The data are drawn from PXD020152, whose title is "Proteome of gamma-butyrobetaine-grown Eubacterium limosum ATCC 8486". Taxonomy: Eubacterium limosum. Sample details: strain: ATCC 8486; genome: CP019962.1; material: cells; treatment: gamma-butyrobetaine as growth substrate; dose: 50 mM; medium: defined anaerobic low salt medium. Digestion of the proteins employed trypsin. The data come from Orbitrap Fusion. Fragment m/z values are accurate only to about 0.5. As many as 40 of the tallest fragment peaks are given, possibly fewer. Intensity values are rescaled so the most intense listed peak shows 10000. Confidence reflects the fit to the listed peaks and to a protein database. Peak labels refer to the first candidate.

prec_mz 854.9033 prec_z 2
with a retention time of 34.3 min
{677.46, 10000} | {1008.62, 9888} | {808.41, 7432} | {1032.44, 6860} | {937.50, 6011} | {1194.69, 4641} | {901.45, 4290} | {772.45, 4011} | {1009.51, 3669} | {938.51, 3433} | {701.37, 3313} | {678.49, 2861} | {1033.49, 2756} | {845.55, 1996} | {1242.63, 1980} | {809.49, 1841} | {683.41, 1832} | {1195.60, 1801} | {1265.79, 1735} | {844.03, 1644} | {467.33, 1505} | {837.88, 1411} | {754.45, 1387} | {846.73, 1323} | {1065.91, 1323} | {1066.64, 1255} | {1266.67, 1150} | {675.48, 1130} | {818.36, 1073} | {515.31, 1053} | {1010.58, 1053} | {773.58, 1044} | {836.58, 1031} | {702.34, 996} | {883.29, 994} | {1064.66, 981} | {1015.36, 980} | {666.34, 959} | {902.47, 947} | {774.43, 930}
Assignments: 467.33 y3+, 677.46 y5+, 808.41 y6+, 937.50 y7+, 1008.62 y8+, 1194.69 y9+, 1265.79 y10+, 515.31 b5+, 701.37 b6+, 772.45 b7+, 901.45 b8+, 1032.44 b9+, 1242.63 b11+, 683.41 b6-H2O+, 754.45 b7-H2O+, 678.49 y5+ M+1, 702.34 b6+ M+1, 773.58 b7+ M+1, 809.49 y6+ M+1, 902.47 b8+ M+1, 938.51 y7+ M+1, 1009.51 y8+ M+1, 1033.49 b9+ M+1, 1195.60 y9+ M+1, 1266.67 y10+ M+1
Proposed peptides:
  DSLQAWAEMPIYER (prob. 99%)
Modified residues: none
Molecular formula: C76H113N19O24S
Calculated monoisotopic mass: 1707.7927 Da
Explained intensity: 83%
Cleavages seen: 7 of 13
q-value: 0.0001
Observed mass: 1707.792 Da